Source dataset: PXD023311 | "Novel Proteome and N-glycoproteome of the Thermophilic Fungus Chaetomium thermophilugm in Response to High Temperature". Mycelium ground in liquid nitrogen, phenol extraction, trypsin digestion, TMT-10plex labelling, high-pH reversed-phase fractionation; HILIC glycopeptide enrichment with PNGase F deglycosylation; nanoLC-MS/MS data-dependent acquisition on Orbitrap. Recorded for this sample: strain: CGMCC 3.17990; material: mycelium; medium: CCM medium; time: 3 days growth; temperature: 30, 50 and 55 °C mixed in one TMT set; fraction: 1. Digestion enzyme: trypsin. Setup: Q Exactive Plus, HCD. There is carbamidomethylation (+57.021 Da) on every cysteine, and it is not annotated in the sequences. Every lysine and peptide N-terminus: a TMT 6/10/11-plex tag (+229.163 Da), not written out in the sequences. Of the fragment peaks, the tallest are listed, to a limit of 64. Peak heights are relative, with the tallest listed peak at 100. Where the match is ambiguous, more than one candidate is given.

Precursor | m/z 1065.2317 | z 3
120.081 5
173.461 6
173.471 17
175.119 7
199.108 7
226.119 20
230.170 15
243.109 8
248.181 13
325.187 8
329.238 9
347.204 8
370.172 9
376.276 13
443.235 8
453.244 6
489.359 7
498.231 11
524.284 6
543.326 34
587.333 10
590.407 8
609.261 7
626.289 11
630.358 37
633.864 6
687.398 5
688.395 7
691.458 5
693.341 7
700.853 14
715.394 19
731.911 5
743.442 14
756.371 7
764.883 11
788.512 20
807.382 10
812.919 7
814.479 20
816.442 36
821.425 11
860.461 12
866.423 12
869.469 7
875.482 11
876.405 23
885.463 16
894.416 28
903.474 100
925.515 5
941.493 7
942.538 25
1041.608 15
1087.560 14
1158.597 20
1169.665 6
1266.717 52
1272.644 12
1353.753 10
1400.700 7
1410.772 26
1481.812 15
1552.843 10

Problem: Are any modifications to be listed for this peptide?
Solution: No.

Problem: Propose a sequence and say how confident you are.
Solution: VSGNQTSPSANQQLAAGSPQVQALSPVATR, 0.99

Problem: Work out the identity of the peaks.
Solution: {"175.119": "y1 +R", "347.204": "y3 +AT", "543.326": "y5 +PV", "630.358": "y6 +S", "743.442": "y7 +L", "814.479": "y8 +A", "942.538": "y9 +Q", "1041.608": "y10 +V", "1169.665": "y11 +Q", "1266.717": "y12 +P", "633.864": "y12++", "1353.753": "y13 +S", "1410.772": "y14 +G", "1481.812": "y15 +A", "1552.843": "y16 +A", "329.238": "b1 +V", "587.333": "b4 +SGN", "715.394": "b5 +Q", "816.442": "b6 +T", "903.474": "b7 +S", "1087.560": "b9 +PS", "1158.597": "b10 +A", "1272.644": "b11 +N", "1400.700": "b12 +Q", "925.515": "y9-NH3", "885.463": "b7-H2O", "687.398": "a5", "875.482": "a7", "226.119": "int(PQ)", "243.109": "int(NQ)", "325.187": "int(PQV)", "370.172": "int(PSAN)", "453.244": "int(PQVQ)", "498.231": "int(PSANQ)", "524.284": "int(PQVQA)", "626.289": "int(PSANQQ)", "230.170": "cleaved tag"}

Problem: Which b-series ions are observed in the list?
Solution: b1, b4, b5, b6, b7, b9, b10, b11 and b12.

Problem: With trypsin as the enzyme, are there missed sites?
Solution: Zero.

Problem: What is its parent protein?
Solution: Mediator complex subunit 15 KIX domain-containing protein (CTHT_0070460, G0SHL5, Chaetomium thermophilum), residues 1249 to 1278.

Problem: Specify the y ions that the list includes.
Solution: y1, y3, y5, y6, y7, y8, y9, y10, y11, y12, y13, y14, y15 and y16.